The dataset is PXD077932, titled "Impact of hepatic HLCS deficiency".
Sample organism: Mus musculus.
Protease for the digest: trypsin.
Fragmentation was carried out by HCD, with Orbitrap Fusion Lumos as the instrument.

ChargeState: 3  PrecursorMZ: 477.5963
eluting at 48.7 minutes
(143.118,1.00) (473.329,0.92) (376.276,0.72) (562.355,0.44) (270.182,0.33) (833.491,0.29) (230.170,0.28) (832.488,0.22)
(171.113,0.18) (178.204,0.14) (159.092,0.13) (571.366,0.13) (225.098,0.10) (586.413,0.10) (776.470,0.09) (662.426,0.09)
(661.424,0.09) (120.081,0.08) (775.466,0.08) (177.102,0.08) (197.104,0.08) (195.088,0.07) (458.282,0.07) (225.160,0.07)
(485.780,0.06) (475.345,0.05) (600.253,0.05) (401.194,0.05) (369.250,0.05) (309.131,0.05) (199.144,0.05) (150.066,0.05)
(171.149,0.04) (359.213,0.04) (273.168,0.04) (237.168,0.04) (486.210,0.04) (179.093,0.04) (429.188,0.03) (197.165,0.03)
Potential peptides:
  GIGFSHGNVWK(+229.16) | 0.99
Chemical formula: C64[13C]4H100N17[15N]O16
Monoisotopic mass: 1429.7669 Da
Share of listed intensity explained: 55%
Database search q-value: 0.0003
Stretches of unproven order: G1-I2, G3-H6
What each peak is: 143.118 (a2) | 376.276 (y1) | 562.355 (y2) | 230.170 (tag ion) | 832.488 (y5) | 171.113 (b2) | 159.092 (immonium W) | 225.098 (internal-SH) | 661.424 (y3) | 120.081 (immonium F) | 775.466 (y4) | 197.104 (internal-SH-28) | 195.088 (internal-HG) | 309.131 (internal-HGN) | 273.168 (y2-17^2) | 429.188 (internal-GFSH)